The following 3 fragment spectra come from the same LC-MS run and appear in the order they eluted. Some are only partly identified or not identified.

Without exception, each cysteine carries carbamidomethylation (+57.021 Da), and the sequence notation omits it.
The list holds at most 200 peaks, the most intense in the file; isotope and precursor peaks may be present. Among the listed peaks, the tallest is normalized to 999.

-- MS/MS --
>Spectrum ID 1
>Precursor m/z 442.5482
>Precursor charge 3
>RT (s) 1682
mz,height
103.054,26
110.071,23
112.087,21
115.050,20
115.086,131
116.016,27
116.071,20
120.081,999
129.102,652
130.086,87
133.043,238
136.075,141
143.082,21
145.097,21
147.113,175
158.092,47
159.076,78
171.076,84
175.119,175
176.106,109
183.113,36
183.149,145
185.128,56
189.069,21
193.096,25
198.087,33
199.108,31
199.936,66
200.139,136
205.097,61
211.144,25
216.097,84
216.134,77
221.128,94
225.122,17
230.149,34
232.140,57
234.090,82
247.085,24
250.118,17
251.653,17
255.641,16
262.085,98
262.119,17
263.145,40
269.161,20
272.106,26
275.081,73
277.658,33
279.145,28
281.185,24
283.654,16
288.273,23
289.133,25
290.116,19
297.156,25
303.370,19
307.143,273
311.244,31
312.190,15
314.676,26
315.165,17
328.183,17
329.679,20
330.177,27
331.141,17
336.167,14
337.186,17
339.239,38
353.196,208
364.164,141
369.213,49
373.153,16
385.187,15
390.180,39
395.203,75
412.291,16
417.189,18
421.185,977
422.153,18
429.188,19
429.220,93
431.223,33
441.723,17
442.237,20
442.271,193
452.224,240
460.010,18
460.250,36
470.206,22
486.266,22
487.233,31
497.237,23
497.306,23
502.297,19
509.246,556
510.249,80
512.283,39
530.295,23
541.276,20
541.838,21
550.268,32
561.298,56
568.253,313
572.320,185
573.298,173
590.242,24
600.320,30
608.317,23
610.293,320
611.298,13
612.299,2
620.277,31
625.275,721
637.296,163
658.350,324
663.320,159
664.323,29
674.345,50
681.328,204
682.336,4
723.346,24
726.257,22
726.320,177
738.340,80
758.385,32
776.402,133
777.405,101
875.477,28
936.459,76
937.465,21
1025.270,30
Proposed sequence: CTKPITGFGGCK (99%)
Modified residues: only the fixed ones; Theoretical neutral mass: 1324.6268 Da; Precursor error: -3.0 ppm
What each peak is:
| m/z | ion |
|---|---|
| 115.05 | int GG |
| 120.08 | F immonium |
| 129.10 | y1-H2O |
| 130.09 | y1-NH3 |
| 133.04 | a1 |
| 147.11 | y1 |
| 159.08 | int TG |
| 183.15 | int PI-CO |
| 205.10 | int GF |
| 211.14 | int PI |
| 230.15 | int TK |
| 234.09 | a2 |
| 262.09 | b2 |
| 262.12 | int GFG |
| 275.08 | int GGC |
| 289.13 | y2-H2O |
| 290.12 | y2-NH3 |
| 307.14 | y2 |
| 312.19 | int PIT |
| 339.24 | int KPI |
| 364.16 | y3 |
| 369.21 | int PITG |
| 373.15 | b3-NH3 |
| 390.18 | b3 |
| 421.19 | y4 |
| 470.21 | b4-NH3 |
| 487.23 | b4 |
| 568.25 | y5 |
| 572.32 | a5 |
| 573.30 | int PITGFG |
| 600.32 | b5 |
| 625.28 | y6 |
| 663.32 | p^2+ |
| 726.32 | y7 |
| 758.39 | b7 |
| 936.46 | y9 |
| 937.47 | y9 13C |
Apparently also in the isolation window: SKNTVLATGGYGR, 3+, precursor 441.90. Ions: y1 175.12, b2 216.13, y2 232.14, b3 330.18, y3 395.20, b4 431.22, y4 452.22, y5 509.25, b5 530.30, y6 610.29, y7 681.33

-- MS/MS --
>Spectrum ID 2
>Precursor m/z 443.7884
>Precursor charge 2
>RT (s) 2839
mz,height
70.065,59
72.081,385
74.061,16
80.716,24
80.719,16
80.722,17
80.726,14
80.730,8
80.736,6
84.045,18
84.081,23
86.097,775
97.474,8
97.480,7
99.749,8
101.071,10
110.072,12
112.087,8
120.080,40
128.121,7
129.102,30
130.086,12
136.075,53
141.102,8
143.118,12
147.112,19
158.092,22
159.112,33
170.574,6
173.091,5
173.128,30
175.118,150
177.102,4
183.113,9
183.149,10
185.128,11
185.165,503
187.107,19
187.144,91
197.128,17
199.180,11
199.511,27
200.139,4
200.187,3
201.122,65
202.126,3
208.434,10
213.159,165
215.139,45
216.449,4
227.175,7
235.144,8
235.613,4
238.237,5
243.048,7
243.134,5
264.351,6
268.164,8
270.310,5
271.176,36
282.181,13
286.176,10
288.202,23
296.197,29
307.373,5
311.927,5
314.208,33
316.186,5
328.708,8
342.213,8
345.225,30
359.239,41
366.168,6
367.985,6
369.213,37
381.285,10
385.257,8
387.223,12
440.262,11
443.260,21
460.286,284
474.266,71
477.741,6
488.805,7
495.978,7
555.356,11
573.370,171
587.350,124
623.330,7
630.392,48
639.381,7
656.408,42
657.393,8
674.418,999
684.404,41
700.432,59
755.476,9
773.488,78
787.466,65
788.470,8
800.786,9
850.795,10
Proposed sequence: LVTLTALR (99%)
Modified residues: none; Theoretical neutral mass: 885.5648 Da; Precursor error: -2.8 ppm
What each peak is:
| m/z | ion |
|---|---|
| 72.08 | V immonium |
| 74.06 | T immonium |
| 86.10 | L/I immonium |
| 112.09 | R-NH3 immonium |
| 158.09 | y1-NH3 |
| 173.09 | int TA |
| 173.13 | int VT-CO |
| 175.12 | y1 |
| 183.11 | int VT-H2O |
| 185.13 | int AL |
| 185.17 | a2 |
| 187.14 | int TL-CO |
| 197.13 | int TL-H2O |
| 201.12 | int VT |
| 202.13 | int VT 13C |
| 213.16 | b2 |
| 215.14 | int TL |
| 268.16 | int LTA-H2O |
| 271.18 | y2-NH3 |
| 286.18 | int LTA |
| 288.20 | y2 |
| 296.20 | b3-H2O |
| 314.21 | b3 |
| 316.19 | int TLT |
| 328.71 | y6-H2O^2+ |
| 342.21 | y3-NH3 |
| 359.24 | y3 |
| 387.22 | int TLTA |
| 460.29 | y4 |
| 555.36 | y5-H2O |
| 573.37 | y5 |
| 656.41 | y6-H2O |
| 657.39 | y6-NH3 |
| 674.42 | y6 |
| 755.48 | y7-H2O |
| 773.49 | y7 |

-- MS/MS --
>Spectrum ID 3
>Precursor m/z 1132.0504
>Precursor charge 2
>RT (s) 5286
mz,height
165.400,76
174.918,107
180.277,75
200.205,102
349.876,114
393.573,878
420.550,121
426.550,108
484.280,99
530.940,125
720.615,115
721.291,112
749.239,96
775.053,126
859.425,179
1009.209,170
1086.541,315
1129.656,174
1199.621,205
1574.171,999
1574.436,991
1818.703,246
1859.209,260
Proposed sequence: FGVMEADNSLLNIANAIEEGR (60%)
What each peak is:
| m/z | ion |
|---|---|
| 859.43 | y8 |
| 1086.54 | y10 |
| 1199.62 | y11 |

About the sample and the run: The specimen is from Schistosoma mansoni. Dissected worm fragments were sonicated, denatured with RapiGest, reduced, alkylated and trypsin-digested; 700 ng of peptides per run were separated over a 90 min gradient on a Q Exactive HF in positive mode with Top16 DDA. Sample details: material: esophageal fragment of adult worm; time: adult, 45 days after mouse infection. Protein digestion was performed with trypsin. Acquisition was done on Q Exactive HF.